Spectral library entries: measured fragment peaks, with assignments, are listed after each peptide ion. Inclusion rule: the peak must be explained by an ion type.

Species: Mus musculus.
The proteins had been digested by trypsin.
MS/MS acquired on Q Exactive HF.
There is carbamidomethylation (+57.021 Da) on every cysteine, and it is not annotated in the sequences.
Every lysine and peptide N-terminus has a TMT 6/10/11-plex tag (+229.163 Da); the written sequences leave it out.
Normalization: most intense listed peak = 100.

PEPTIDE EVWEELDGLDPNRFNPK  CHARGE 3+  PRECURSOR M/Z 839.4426
120.0810	12	imm F
159.0917	9	imm W
201.1235	3	internal LD-CO
212.1029	8	internal PN
229.1181	3	internal LD
230.1701	87	whole tag
259.0925	3	internal EE
286.1396	3	internal LDG
286.1549	3	internal VW
316.1289	4	internal WE
331.2176	19	a1
359.2124	55	b1
368.2038	7	internal PNR
376.2755	31	y1
430.2862	16	a2
458.2809	34	b2
473.3283	43	y2
494.2818	4	y6-NH3(2+)
542.8082	7	y7-NH3(2+)
551.3217	100	y7(2+)
587.3710	8	y3
616.3657	7	a3
629.3152	7	internal PNRFN
644.3605	14	b3
693.8874	10	y10(2+)
734.4401	9	y4
745.4122	3	a4
773.4027	20	b4
872.4717	4	y13(2+)
873.5135	3	y5-NH3
874.4495	5	a5
902.4457	21	b5
1015.5339	4	b6
1084.6118	4	y7-NH3
1101.6361	13	y7
1130.5562	12	b7
1187.5789	5	b8
1415.6909	7	b10
Conf.: 0.99

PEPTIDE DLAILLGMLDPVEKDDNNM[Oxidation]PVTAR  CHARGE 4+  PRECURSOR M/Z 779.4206
158.0927	5	y1-NH3
161.0746	5	internal GM-CO
169.1338	13	internal PV-CO
175.1193	18	y1
189.0696	5	internal GM
197.1288	6	internal PV
201.1237	4	internal VT
230.1705	23	whole tag
246.1564	5	y2
284.1970	4	internal LLG
302.1535	3	internal LGM
330.1774	4	y3-NH3
345.1974	15	b1
347.2042	4	y3
430.2869	5	a2
458.2816	20	b2
501.3239	6	a3
529.3190	81	b3
543.3256	17	y5
614.4083	9	a4
626.3630	5	y6-CH4SO
642.4031	100	b4
727.4930	3	a5
740.4043	3	y7-CH4SO
755.4872	62	b5
798.4579	5	internal PVEKD
854.4489	14	y8-CH4SO
868.5710	9	b6
883.9661	48	y14-CH4SO(2+)
913.4829	7	internal PVEKDD
915.9661	5	y14(2+)
925.5933	24	b7
969.4753	7	y9-CH4SO
Conf.: 0.95

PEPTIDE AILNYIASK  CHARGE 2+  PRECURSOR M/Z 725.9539
136.0760	13	imm Y
230.1704	100	whole tag
273.2126	28	a1
301.2074	67	b1
376.2759	25	y1
386.2965	19	a2
391.1977	7	internal LNY
414.2916	43	b2
463.3080	21	y2
499.3808	4	a3
527.3762	25	b3
534.3455	29	y3
613.4246	5	a4
641.4191	36	b4
647.4295	14	y4
776.4872	12	a5
804.4824	22	b5
810.4926	8	y5
917.5664	8	b6
924.5354	8	y6
988.6040	5	b7
1037.6212	5	y7
Conf.: 0.99